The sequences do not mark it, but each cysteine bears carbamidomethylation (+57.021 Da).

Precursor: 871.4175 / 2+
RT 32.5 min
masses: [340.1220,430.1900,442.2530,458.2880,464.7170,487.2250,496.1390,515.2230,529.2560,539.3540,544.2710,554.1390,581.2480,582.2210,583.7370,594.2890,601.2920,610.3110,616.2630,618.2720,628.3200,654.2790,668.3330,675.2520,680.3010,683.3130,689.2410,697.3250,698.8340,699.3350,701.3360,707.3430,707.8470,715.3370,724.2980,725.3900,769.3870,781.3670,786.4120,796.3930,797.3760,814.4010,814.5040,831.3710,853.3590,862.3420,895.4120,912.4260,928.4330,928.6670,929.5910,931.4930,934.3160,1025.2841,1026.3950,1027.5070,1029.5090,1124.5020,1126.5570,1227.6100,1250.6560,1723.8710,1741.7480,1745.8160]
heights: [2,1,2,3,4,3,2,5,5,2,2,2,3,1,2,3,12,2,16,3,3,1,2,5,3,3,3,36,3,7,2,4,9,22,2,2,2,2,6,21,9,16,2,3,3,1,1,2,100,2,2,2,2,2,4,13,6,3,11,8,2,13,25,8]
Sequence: DNVWTVVPETPEEAR
Estimated probability: 0.99
PTMs: none; Formula: C76H116N20O27; Theoretical neutral mass: 1740.8319 Da; Precursor error: -6.6 ppm; Matched intensity: 65%; Bonds covered: 7 of 14; Organism: Periconia digitata; Precursor neutral mass: 1740.820 Da; Order not shown by the fragments: D1-V3, E9-T10, P11-R15
Fragment ions: 601.2920 = y5, 831.3710 = y7 +ET, 928.4330 = y8 +P, 464.7170 = y8(2+), 1027.5070 = y9 +V, 1126.5570 = y10 +V, 1227.6100 = y11 +T, 707.3430 = y12(2+) +W, 515.2230 = b4, 616.2630 = b5 +T, 715.3370 = b6 +V, 814.4010 = b7 +V, 698.8340 = y12-17(2+), 697.3250 = b6-18, 796.3930 = b7-18, 797.3760 = b7-17, 1124.5020 = b10-17, 487.2250 = a4, 786.4120 = a7

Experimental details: The sample material stems from Periconia digitata. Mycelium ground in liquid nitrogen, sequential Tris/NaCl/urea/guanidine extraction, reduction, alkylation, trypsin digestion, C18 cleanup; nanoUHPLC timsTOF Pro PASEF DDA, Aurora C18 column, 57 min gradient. Sample details: strain: Y3 (CNCM I-4278); material: mycelium. Proteins were digested with trypsin. Data were collected on timsTOF Pro.